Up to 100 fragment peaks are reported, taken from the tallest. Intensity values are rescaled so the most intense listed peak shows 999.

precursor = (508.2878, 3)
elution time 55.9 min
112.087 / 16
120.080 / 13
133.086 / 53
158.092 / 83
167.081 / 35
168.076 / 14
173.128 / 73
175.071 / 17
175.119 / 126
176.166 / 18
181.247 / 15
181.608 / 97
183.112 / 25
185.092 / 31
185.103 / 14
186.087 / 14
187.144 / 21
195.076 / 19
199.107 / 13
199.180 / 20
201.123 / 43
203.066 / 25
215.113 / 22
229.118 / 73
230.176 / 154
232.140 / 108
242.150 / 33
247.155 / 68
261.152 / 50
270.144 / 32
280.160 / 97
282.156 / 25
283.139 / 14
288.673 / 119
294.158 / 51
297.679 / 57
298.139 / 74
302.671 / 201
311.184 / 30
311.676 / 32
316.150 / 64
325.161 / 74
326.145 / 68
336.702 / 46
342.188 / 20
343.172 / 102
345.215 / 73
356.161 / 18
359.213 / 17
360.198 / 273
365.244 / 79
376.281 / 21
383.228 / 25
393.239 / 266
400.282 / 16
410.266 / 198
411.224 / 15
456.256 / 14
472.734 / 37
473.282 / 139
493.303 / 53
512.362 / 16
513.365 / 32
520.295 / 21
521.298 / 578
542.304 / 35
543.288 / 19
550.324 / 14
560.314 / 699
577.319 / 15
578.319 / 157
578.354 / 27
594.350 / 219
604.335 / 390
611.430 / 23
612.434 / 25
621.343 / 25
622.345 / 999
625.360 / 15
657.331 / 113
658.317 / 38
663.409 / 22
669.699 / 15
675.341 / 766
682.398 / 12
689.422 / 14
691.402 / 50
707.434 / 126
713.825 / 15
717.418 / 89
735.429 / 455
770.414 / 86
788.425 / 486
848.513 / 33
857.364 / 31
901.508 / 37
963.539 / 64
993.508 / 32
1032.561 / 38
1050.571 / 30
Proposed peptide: [TMT6plex]-YQTLLDSIQGR (99%)
Modifications: a TMT 6/10/11-plex tag on the N-terminus; Chemical formula: C64[13C]4H112N17[15N]O21; Monoisotopic mass: 1521.8354 Da; Mass error: +4.0 ppm; Residues the ladder does not order: Y1-T3
Peak identities: 175.119 = y1, 232.140 = y2, 360.198 = y3, 473.282 = y4, 560.314 = y5, 675.341 = y6, 788.425 = y7, 901.508 = y8, 622.345 = b3, 735.429 = b4, 848.513 = b5, 963.539 = b6, 1050.571 = b7, 158.092 = y1-NH3, 215.113 = y2-NH3, 342.188 = y3-H2O, 343.172 = y3-NH3, 456.256 = y4-NH3, 542.304 = y5-H2O, 543.288 = y5-NH3, 657.331 = y6-H2O, 658.317 = y6-NH3, 770.414 = y7-H2O, 604.335 = b3-H2O, 717.418 = b4-H2O, 1032.561 = b7-H2O, 594.350 = a3, 173.128 = int SI-CO, 175.071 = int DS-CO, 183.112 = int SI-H2O, 186.087 = int QG, 201.123 = int SI, 203.066 = int DS, 229.118 = int LD, 242.150 = int IQ, 298.139 = int LDS-H2O, 316.150 = int LDS, 112.087 = imm R-NH3

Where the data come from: The biological source of the sample is Escherichia coli. Peptides were produced with trypsin as the protease. Acquisition details: instrument Orbitrap Fusion, fragmentation HCD.